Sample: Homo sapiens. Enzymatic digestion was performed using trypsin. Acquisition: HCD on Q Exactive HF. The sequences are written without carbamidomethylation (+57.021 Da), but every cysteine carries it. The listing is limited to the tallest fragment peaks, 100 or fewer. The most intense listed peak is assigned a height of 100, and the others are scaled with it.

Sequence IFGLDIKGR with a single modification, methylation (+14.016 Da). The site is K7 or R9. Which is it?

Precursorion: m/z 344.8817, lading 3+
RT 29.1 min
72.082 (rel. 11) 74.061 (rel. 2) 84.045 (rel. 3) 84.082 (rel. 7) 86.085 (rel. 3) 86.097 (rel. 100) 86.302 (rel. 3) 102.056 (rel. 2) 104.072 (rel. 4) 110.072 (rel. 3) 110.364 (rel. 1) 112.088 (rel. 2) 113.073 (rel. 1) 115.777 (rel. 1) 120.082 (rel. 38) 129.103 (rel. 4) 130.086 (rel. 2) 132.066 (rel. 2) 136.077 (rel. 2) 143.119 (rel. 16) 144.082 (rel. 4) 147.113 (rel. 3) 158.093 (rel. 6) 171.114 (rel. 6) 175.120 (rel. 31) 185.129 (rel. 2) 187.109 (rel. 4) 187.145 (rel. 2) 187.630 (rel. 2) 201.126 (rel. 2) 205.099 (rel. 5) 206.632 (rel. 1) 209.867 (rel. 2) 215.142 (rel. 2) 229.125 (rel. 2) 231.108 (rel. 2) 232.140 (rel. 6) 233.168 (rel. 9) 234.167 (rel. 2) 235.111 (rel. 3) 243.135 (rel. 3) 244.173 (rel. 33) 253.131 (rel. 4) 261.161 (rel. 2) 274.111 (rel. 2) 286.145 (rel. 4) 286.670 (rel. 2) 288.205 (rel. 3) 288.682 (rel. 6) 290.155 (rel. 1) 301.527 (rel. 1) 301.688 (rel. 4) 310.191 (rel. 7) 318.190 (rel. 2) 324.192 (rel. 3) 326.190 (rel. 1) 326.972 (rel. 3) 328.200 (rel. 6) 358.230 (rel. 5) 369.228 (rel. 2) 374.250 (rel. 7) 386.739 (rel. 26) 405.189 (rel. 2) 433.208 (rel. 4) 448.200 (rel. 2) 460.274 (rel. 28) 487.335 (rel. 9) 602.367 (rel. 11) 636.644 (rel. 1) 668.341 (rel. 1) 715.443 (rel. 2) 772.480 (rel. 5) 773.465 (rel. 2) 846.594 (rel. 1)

K7 carries the modification: IFGLDIK[Methyl]GR. Evidence: y1 at 175.120 and y2 at 232.140. Fits K7. Does not fit R9.

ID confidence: probable, 90%
Assigned peaks: 86.097 [immonium L/I], 112.088 [immonium R-NH3], 120.082 [immonium F], 143.119 [internal GL-CO], 158.093 [y1-NH3], 171.114 [internal GL], 175.120 [y1], 187.630 [y3++], 205.099 [internal FG], 232.140 [y2], 233.168 [a2], 244.173 [y4++], 261.161 [b2], 301.688 [y5++], 358.230 [y6++], 374.250 [y3], 386.739 [y7++], 433.208 [internal FGLD], 460.274 [y8++], 487.335 [y4], 602.367 [y5], 715.443 [y6], 772.480 [y7]